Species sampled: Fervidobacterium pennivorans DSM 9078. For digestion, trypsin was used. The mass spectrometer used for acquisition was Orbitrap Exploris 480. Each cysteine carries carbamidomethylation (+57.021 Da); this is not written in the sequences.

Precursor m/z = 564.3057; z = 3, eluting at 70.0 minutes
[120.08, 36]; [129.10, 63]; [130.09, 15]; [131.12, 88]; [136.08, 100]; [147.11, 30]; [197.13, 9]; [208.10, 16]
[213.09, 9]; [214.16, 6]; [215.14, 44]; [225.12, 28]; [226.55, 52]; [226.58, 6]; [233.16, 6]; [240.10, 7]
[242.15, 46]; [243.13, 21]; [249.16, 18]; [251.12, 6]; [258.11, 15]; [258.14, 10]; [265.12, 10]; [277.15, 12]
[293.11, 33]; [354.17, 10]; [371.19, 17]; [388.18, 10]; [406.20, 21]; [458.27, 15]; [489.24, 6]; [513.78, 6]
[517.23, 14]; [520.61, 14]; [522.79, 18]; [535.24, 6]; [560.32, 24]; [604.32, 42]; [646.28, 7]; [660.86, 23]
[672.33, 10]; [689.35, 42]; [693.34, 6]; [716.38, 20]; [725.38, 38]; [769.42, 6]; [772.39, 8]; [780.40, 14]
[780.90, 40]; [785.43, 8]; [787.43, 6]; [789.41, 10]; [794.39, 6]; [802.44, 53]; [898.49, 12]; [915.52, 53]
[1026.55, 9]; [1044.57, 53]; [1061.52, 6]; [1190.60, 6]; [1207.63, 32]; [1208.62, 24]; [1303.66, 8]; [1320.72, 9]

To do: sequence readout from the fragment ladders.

A precursor at m/z 564.3057 with charge 3+ means a neutral mass of 1689.895 Da.

We read the y series from the C-terminus, starting from water plus a proton (19.018):
y1 147.11: +128.09 = K
y ion 560.32: +413.21 = a gap that this step does not resolve
y ion 689.35: +129.03 = E
y ion 802.44: +113.09 = L/I
y ion 915.52: +113.08 = L/I
y ion 1044.57: +129.05 = E
y ion 1207.63: +163.06 = Y
y ion 1320.72: +113.09 = L/I
Remainder from the last y ion to MH+: 370.18 = a gap that this step does not resolve

In the b series, reading runs from the N-terminus and begins at a proton (1.007):
b2 242.15: +241.14 = a gap that could be L/I + Q
b3 371.19: +129.04 = E

These singly charged ions give only part of the sequence: <241.14>ELYELLE<413.21>K. Each L may be isoleucine.

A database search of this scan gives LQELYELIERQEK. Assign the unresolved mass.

241.14 Da is LQ, whose residues add up to 241.143.
413.21 Da is RQE, whose residues add up to 413.202.
Total: 1689.894 Da calculated, 1689.895 Da from the precursor.

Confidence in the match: almost certain, 99%
Fragment assignments:
129.10  y1-H2O
130.09  y1-NH3
136.08  immonium Y
147.11  y1
214.16  a2
225.12  b2-NH3
240.10  int(QE-H2O)
242.15  b2
249.16  int(LY-CO)
258.11  int(QE)
258.14  y2-H2O
265.12  int(YE-CO)
277.15  int(LY)
293.11  int(YE)
354.17  b3-NH3
371.19  b3
388.18  int(ELY-H2O)
406.20  int(ELY)
458.27  y7²⁺
513.78  y8-H2O²⁺
522.79  y8²⁺
535.24  int(ELYE)
560.32  y4
604.32  y9²⁺
660.86  y10²⁺
672.33  y5-NH3
689.35  y5
716.38  y11-H2O²⁺
725.38  y11²⁺
780.40  y12-H2O²⁺
780.90  y12-NH3²⁺
789.41  y12²⁺
802.44  y6
898.49  y7-NH3
915.52  y7
1026.55  y8-H2O
1044.57  y8
1190.60  y9-NH3
1207.63  y9
1320.72  y10